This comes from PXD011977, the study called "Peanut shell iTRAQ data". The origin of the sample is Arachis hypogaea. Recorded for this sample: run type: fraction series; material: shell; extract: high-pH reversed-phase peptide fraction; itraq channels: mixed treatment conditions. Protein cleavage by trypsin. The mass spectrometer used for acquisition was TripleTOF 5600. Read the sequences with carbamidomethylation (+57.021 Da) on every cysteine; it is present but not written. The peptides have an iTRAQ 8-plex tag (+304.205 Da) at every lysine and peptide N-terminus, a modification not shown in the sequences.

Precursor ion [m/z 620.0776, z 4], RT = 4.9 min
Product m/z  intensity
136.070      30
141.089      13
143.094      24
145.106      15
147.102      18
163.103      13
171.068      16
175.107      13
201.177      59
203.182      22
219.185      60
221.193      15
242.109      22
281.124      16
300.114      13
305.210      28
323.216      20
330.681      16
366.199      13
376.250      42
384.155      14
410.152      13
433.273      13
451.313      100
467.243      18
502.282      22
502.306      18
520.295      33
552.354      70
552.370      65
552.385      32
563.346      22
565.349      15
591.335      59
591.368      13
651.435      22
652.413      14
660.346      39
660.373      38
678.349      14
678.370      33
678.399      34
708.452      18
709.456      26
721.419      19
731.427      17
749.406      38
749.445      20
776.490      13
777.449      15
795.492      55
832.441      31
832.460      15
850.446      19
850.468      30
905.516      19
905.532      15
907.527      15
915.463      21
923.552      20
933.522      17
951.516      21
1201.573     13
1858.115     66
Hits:
  AGSASATTGTESTQQSGVTK (high)
Elemental formula: C87[13C]14H173N29[15N]2O40 | Calculated mass: 2476.2866 Da | Mass error: -2.2 ppm | Share of listed intensity explained: 41% | Organism: Arachis hypogaea | Neutral mass: 2476.281 Da | Order taken from the database: G9-Q14
Assignments:
451.313: y1
552.370: y2
651.435: y3
708.452: y4
795.492: y5
923.552: y6
376.250: b1
433.273: b2
520.295: b3
591.335: b4
678.370: b5
749.406: b6
850.446: b7
951.516: b8
905.532: y6-H2O
660.373: b5-H2O
832.441: b7-H2O
563.346: a4
721.419: a6
305.210: intact tag